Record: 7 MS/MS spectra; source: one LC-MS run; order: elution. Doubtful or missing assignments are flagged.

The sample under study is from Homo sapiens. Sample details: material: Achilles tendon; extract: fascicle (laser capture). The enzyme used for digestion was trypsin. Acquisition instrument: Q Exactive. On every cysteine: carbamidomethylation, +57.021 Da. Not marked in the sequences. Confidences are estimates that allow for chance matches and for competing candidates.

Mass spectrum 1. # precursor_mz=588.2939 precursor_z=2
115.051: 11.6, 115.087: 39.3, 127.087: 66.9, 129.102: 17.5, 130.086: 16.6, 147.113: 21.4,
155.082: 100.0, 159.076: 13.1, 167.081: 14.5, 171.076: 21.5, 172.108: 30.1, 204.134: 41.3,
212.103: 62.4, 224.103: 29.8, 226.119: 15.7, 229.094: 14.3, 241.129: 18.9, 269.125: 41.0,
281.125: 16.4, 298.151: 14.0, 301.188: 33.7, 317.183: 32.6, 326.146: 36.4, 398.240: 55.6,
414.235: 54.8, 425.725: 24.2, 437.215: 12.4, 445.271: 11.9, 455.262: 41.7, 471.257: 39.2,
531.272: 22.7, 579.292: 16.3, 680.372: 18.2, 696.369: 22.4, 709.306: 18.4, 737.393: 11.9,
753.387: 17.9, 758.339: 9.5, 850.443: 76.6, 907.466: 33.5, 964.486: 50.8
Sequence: GGPGGPGPQGPP[+15.9949]GK [0.35]; or GGPGGP[+15.9949]GPQGPPGK [0.35]; or another sequence or form [0.30]
The doubt is over which residue is modified.
Peak annotations (first sequence):
115.051: 11.6 (b_2), 115.087: 39.3 (unassigned), 127.087: 66.9 (GP-CO internal), 129.102: 17.5 (y_1-H2O), 130.086: 16.6 (y_1-NH3), 147.113: 21.4 (y_1),
155.082: 100.0 (GP internal), 159.076: 13.1 (unassigned), 167.081: 14.5 (unassigned), 171.076: 21.5 (P[+15.9949]G internal), 172.108: 30.1 (unassigned), 204.134: 41.3 (y_2),
212.103: 62.4 (b_3), 224.103: 29.8 (unassigned), 226.119: 15.7 (PQ internal), 229.094: 14.3 (unassigned), 241.129: 18.9 (a_4), 269.125: 41.0 (b_4),
281.125: 16.4 (unassigned), 298.151: 14.0 (a_5), 301.188: 33.7 (unassigned), 317.183: 32.6 (y_3), 326.146: 36.4 (b_5), 398.240: 55.6 (unassigned),
414.235: 54.8 (y_4), 425.725: 24.2 (y_9²⁺), 437.215: 12.4 (PGPQG internal), 445.271: 11.9 (unassigned), 455.262: 41.7 (unassigned), 471.257: 39.2 (y_5),
531.272: 22.7 (y_12²⁺), 579.292: 16.3 (parent-H2O²⁺), 680.372: 18.2 (unassigned), 696.369: 22.4 (y_7), 709.306: 18.4 (unassigned), 737.393: 11.9 (unassigned),
753.387: 17.9 (y_8), 758.339: 9.5 (unassigned), 850.443: 76.6 (y_9), 907.466: 33.5 (y_10), 964.486: 50.8 (y_11)

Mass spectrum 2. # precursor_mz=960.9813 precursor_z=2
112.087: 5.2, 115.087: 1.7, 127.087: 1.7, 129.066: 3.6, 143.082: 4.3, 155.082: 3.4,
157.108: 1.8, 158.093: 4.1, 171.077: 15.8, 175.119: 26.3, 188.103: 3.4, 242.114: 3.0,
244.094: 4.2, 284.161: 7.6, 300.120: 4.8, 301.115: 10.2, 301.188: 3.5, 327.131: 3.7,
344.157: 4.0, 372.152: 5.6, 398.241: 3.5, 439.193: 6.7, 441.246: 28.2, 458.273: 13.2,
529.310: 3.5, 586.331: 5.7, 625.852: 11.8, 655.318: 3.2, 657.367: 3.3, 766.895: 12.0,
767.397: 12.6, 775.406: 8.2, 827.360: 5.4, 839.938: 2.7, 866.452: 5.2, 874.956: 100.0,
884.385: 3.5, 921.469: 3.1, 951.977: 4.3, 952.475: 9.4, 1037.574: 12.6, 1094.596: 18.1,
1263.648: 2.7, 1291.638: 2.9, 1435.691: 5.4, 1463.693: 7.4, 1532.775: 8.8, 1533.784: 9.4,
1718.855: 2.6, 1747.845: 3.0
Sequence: GDAGAP[+15.9949]GERGPP[+15.9949]GLAGAP[+15.9949]GLR [0.70]; or another sequence or form [0.30]
Peak annotations:
112.087: 5.2 (R-NH3 immonium), 115.087: 1.7 (unassigned), 127.087: 1.7 (GP-CO internal), 129.066: 3.6 (AG internal), 143.082: 4.3 (P[+15.9949]G-CO internal), 155.082: 3.4 (GP internal),
157.108: 1.8 (y_1-H2O), 158.093: 4.1 (y_1-NH3), 171.077: 15.8 (P[+15.9949]G internal), 175.119: 26.3 (y_1), 188.103: 3.4 (unassigned), 242.114: 3.0 (GAP[+15.9949] internal),
244.094: 4.2 (b_3), 284.161: 7.6 (P[+15.9949]GL internal), 300.120: 4.8 (P[+15.9949]GE internal), 301.115: 10.2 (b_4), 301.188: 3.5 (unassigned), 327.131: 3.7 (unassigned),
344.157: 4.0 (a_5), 372.152: 5.6 (b_5), 398.241: 3.5 (unassigned), 439.193: 6.7 (unassigned), 441.246: 28.2 (y_4-NH3), 458.273: 13.2 (y_4),
529.310: 3.5 (y_5), 586.331: 5.7 (y_6), 625.852: 11.8 (y_13²⁺), 655.318: 3.2 (unassigned), 657.367: 3.3 (y_7), 766.895: 12.0 (y_16-NH3²⁺),
767.397: 12.6 (y_16-NH3²⁺ isotope), 775.406: 8.2 (y_16²⁺), 827.360: 5.4 (b_9), 839.938: 2.7 (unassigned), 866.452: 5.2 (unassigned), 874.956: 100.0 (y_19²⁺),
884.385: 3.5 (b_10), 921.469: 3.1 (unassigned), 951.977: 4.3 (parent-H2O²⁺), 952.475: 9.4 (parent-NH3²⁺), 1037.574: 12.6 (y_11), 1094.596: 18.1 (y_12),
1263.648: 2.7 (unassigned), 1291.638: 2.9 (unassigned), 1435.691: 5.4 (a_17), 1463.693: 7.4 (b_17), 1532.775: 8.8 (y_16-NH3), 1533.784: 9.4 (y_16-NH3 isotope),
1718.855: 2.6 (unassigned), 1747.845: 3.0 (unassigned)

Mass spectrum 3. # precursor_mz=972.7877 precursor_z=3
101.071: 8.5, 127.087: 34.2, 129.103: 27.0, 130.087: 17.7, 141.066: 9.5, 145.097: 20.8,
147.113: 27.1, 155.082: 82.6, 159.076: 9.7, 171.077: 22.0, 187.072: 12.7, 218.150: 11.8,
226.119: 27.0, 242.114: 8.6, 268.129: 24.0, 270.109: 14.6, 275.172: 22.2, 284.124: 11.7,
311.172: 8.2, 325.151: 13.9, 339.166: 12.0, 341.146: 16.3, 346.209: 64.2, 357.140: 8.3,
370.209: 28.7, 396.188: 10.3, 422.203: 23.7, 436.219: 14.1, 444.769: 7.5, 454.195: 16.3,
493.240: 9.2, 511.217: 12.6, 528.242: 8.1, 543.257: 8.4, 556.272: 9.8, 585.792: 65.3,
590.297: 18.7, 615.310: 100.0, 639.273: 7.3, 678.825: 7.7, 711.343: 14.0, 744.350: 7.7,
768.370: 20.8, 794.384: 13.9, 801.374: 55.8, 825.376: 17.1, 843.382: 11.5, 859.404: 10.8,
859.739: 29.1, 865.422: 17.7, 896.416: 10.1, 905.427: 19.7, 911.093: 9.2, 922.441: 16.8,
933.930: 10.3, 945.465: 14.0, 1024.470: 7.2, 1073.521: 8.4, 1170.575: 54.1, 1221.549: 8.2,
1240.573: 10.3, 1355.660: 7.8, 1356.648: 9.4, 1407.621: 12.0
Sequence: no peptide assigned

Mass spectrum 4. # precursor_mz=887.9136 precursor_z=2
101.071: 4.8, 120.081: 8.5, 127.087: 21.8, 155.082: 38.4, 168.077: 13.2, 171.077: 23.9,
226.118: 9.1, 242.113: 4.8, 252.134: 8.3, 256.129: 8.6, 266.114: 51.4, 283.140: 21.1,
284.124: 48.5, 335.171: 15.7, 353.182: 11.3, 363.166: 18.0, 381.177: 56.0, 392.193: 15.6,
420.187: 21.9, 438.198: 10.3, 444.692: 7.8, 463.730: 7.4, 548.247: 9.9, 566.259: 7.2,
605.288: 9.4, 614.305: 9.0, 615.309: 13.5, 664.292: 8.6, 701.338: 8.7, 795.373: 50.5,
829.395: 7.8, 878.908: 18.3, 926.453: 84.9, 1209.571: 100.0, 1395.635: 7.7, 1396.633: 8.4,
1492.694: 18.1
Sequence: QGPPGEPGEPGASGPMGPR [0.90]
PTMs: none
Molecular formula: C74H115N23O26S
Bonds covered: 8 of 18
Species: Homo sapiens
Termini: one end was not made by the enzyme
Order taken from the database: Q1-G2, G5-E6, P7-E9, G11-A12, G14-R19
Peak annotations:
101.071: 4.8 (a_1), 120.081: 8.5 (unassigned), 127.087: 21.8 (GP-CO internal), 155.082: 38.4 (GP internal), 168.077: 13.2 (b_2-H2O), 171.077: 23.9 (unassigned),
226.118: 9.1 (PGA internal), 242.113: 4.8 (SGP internal), 252.134: 8.3 (GPP internal), 256.129: 8.6 (unassigned), 266.114: 51.4 (b_3-NH3), 283.140: 21.1 (b_3),
284.124: 48.5 (PGE internal), 335.171: 15.7 (unassigned), 353.182: 11.3 (unassigned), 363.166: 18.0 (b_4-NH3), 381.177: 56.0 (PPGE internal), 392.193: 15.6 (unassigned),
420.187: 21.9 (b_5-NH3), 438.198: 10.3 (PGEPG internal), 444.692: 7.8 (unassigned), 463.730: 7.4 (y_10²⁺), 548.247: 9.9 (b_6-H2O), 566.259: 7.2 (b_6),
605.288: 9.4 (y_13²⁺), 614.305: 9.0 (y_6), 615.309: 13.5 (unassigned), 664.292: 8.6 (unassigned), 701.338: 8.7 (y_7), 795.373: 50.5 (y_17²⁺),
829.395: 7.8 (y_9), 878.908: 18.3 (parent-H2O²⁺), 926.453: 84.9 (y_10), 1209.571: 100.0 (y_13), 1395.635: 7.7 (y_15), 1396.633: 8.4 (y_15 isotope),
1492.694: 18.1 (y_16)

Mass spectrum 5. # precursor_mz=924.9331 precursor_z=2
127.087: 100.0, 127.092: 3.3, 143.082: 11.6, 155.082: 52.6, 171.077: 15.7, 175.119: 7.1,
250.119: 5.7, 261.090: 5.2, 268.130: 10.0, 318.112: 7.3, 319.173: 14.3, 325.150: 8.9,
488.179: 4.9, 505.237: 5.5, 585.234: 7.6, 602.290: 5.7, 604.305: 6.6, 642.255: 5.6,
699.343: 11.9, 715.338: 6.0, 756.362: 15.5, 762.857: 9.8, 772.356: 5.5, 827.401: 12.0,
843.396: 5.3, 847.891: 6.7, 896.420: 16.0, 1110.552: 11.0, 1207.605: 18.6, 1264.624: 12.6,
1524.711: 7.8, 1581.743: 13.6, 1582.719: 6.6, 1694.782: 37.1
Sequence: GPP[+15.9949]GP[+15.9949]M[+15.9949]GPP[+15.9949]GLAGPPGESGR [0.35]; or GPP[+15.9949]GP[+15.9949]M[+15.9949]GPP[+15.9949]GIAGPPGESGR [0.35]; or another sequence or form [0.30]
I/L variants: identical fragment masses.
Peak annotations (first sequence):
127.087: 100.0 (a_2), 127.092: 3.3 (unassigned), 143.082: 11.6 (P[+15.9949]G-CO internal), 155.082: 52.6 (b_2), 171.077: 15.7 (P[+15.9949]G internal), 175.119: 7.1 (y_1),
250.119: 5.7 (b_3-H2O), 261.090: 5.2 (P[+15.9949]M[+15.9949] internal), 268.130: 10.0 (b_3), 318.112: 7.3 (GP[+15.9949]M[+15.9949] internal), 319.173: 14.3 (y_3), 325.150: 8.9 (b_4),
488.179: 4.9 (P[+15.9949]GP[+15.9949]M[+15.9949]G internal), 505.237: 5.5 (y_5), 585.234: 7.6 (b_6), 602.290: 5.7 (y_6), 604.305: 6.6 (y_13²⁺), 642.255: 5.6 (b_7),
699.343: 11.9 (y_7), 715.338: 6.0 (unassigned), 756.362: 15.5 (y_8), 762.857: 9.8 (y_16²⁺), 772.356: 5.5 (unassigned), 827.401: 12.0 (y_9),
843.396: 5.3 (unassigned), 847.891: 6.7 (y_18²⁺), 896.420: 16.0 (y_19²⁺), 1110.552: 11.0 (y_12), 1207.605: 18.6 (y_13), 1264.624: 12.6 (y_14),
1524.711: 7.8 (y_16), 1581.743: 13.6 (y_17), 1582.719: 6.6 (unassigned), 1694.782: 37.1 (y_18)

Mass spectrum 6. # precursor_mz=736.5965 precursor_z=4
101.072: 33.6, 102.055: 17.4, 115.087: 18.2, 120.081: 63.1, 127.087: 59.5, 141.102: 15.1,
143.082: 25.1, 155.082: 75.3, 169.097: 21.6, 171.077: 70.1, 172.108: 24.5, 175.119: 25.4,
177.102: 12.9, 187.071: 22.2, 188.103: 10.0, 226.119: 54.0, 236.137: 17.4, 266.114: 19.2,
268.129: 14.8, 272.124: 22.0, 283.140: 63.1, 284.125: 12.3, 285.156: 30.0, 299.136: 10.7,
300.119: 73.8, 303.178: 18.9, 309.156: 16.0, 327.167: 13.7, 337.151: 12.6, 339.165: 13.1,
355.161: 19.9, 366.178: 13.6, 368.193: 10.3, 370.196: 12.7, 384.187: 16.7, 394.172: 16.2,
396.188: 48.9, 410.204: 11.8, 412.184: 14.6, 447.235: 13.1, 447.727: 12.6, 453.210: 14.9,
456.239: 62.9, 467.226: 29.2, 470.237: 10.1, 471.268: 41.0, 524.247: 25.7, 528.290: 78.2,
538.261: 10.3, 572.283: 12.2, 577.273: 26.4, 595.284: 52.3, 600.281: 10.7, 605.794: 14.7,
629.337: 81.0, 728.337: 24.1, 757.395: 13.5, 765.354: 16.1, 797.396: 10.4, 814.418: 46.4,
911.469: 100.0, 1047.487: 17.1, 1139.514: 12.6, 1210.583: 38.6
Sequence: GPP[+15.9949]GAAGAP[+15.9949]GPQGFQGPAGEP[+15.9949]GEPGQTGPAGAR [0.65]; or another sequence or form [0.35]
Peak annotations:
101.072: 33.6 (Q immonium), 102.055: 17.4 (E immonium), 115.087: 18.2 (AA-CO internal), 120.081: 63.1 (F immonium), 127.087: 59.5 (a_2), 141.102: 15.1 (PA-CO internal),
143.082: 25.1 (AA internal), 155.082: 75.3 (b_2), 169.097: 21.6 (PA internal), 171.077: 70.1 (P[+15.9949]G internal), 172.108: 24.5 (unassigned), 175.119: 25.4 (y_1),
177.102: 12.9 (unassigned), 187.071: 22.2 (GE internal), 188.103: 10.0 (unassigned), 226.119: 54.0 (PQ internal), 236.137: 17.4 (y_5²⁺), 266.114: 19.2 (GEP-H2O internal),
268.129: 14.8 (b_3), 272.124: 22.0 (unassigned), 283.140: 63.1 (GPQ internal), 284.125: 12.3 (GEP internal), 285.156: 30.0 (unassigned), 299.136: 10.7 (GAP[+15.9949]G internal),
300.119: 73.8 (GEP[+15.9949] internal), 303.178: 18.9 (y_3), 309.156: 16.0 (unassigned), 327.167: 13.7 (TGPA internal), 337.151: 12.6 (unassigned), 339.165: 13.1 (PP[+15.9949]GA internal),
355.161: 19.9 (PAGE internal), 366.178: 13.6 (unassigned), 368.193: 10.3 (a_5), 370.196: 12.7 (y_8-H2O²⁺), 384.187: 16.7 (PGQT internal), 394.172: 16.2 (unassigned),
396.188: 48.9 (b_5), 410.204: 11.8 (PP[+15.9949]GAA internal), 412.184: 14.6 (EPGQ internal), 447.235: 13.1 (y_10-H2O²⁺), 447.727: 12.6 (y_10-NH3²⁺), 453.210: 14.9 (P[+15.9949]GPQG internal),
456.239: 62.9 (y_10²⁺), 467.226: 29.2 (b_6), 470.237: 10.1 (unassigned), 471.268: 41.0 (y_5), 524.247: 25.7 (b_7), 528.290: 78.2 (y_6),
538.261: 10.3 (PGQTGP internal), 572.283: 12.2 (unassigned), 577.273: 26.4 (b_8-H2O), 595.284: 52.3 (b_8), 600.281: 10.7 (P[+15.9949]GPQGF internal), 605.794: 14.7 (y_13²⁺),
629.337: 81.0 (y_7), 728.337: 24.1 (unassigned), 757.395: 13.5 (y_8), 765.354: 16.1 (b_10), 797.396: 10.4 (y_9-NH3), 814.418: 46.4 (y_9),
911.469: 100.0 (y_10), 1047.487: 17.1 (b_13), 1139.514: 12.6 (unassigned), 1210.583: 38.6 (y_13)

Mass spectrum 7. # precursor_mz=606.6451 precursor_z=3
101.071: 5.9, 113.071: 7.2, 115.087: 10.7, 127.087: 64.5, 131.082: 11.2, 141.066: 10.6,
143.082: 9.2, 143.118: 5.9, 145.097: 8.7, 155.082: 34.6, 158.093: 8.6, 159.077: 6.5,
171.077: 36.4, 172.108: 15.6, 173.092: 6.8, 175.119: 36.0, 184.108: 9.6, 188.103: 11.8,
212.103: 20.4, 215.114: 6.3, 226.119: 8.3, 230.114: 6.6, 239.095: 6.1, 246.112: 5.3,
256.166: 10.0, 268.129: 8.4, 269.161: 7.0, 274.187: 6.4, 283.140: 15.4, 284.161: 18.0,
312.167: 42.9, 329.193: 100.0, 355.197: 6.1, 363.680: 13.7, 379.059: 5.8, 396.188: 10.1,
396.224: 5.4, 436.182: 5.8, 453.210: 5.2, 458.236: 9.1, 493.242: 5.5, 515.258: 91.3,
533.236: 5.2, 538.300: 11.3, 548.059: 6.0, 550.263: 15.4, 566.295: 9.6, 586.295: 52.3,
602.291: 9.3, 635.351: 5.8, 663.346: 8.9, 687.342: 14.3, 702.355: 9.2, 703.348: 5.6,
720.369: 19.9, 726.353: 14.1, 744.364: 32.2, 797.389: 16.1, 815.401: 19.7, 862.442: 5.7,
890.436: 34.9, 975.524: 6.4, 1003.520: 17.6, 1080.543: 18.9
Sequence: GPP[+15.9949]GPQGLP[+15.9949]GLAGTAGEPGR [0.70]; or another sequence or form [0.30]
Peak annotations:
101.071: 5.9 (Q immonium), 113.071: 7.2 (unassigned), 115.087: 10.7 (unassigned), 127.087: 64.5 (a_2), 131.082: 11.2 (GT-CO internal), 141.066: 10.6 (GT-H2O internal),
143.082: 9.2 (P[+15.9949]G-CO internal), 143.118: 5.9 (unassigned), 145.097: 8.7 (TA-CO internal), 155.082: 34.6 (b_2), 158.093: 8.6 (y_1-NH3), 159.077: 6.5 (GT internal),
171.077: 36.4 (P[+15.9949]G internal), 172.108: 15.6 (unassigned), 173.092: 6.8 (TA internal), 175.119: 36.0 (y_1), 184.108: 9.6 (unassigned), 188.103: 11.8 (unassigned),
212.103: 20.4 (AGT-H2O internal), 215.114: 6.3 (y_2-NH3), 226.119: 8.3 (PQ internal), 230.114: 6.6 (AGT internal), 239.095: 6.1 (unassigned), 246.112: 5.3 (unassigned),
256.166: 10.0 (unassigned), 268.129: 8.4 (b_3), 269.161: 7.0 (unassigned), 274.187: 6.4 (unassigned), 283.140: 15.4 (GPQ internal), 284.161: 18.0 (GLP[+15.9949] internal),
312.167: 42.9 (y_3-NH3), 329.193: 100.0 (y_3), 355.197: 6.1 (P[+15.9949]GLA internal), 363.680: 13.7 (y_8-H2O²⁺), 379.059: 5.8 (unassigned), 396.188: 10.1 (P[+15.9949]GPQ internal),
396.224: 5.4 (PQGL internal), 436.182: 5.8 (unassigned), 453.210: 5.2 (P[+15.9949]GPQG internal), 458.236: 9.1 (y_4), 493.242: 5.5 (PP[+15.9949]GPQ internal), 515.258: 91.3 (y_5),
533.236: 5.2 (b_6-NH3), 538.300: 11.3 (unassigned), 548.059: 6.0 (unassigned), 550.263: 15.4 (b_6), 566.295: 9.6 (P[+15.9949]GPQGL internal), 586.295: 52.3 (y_6),
602.291: 9.3 (unassigned), 635.351: 5.8 (unassigned), 663.346: 8.9 (unassigned), 687.342: 14.3 (y_7), 702.355: 9.2 (b_8-H2O), 703.348: 5.6 (b_8-NH3),
720.369: 19.9 (b_8), 726.353: 14.1 (y_8-H2O), 744.364: 32.2 (y_8), 797.389: 16.1 (y_9-H2O), 815.401: 19.7 (y_9), 862.442: 5.7 (a_10),
890.436: 34.9 (b_10), 975.524: 6.4 (a_11), 1003.520: 17.6 (b_11), 1080.543: 18.9 (y_12-H2O)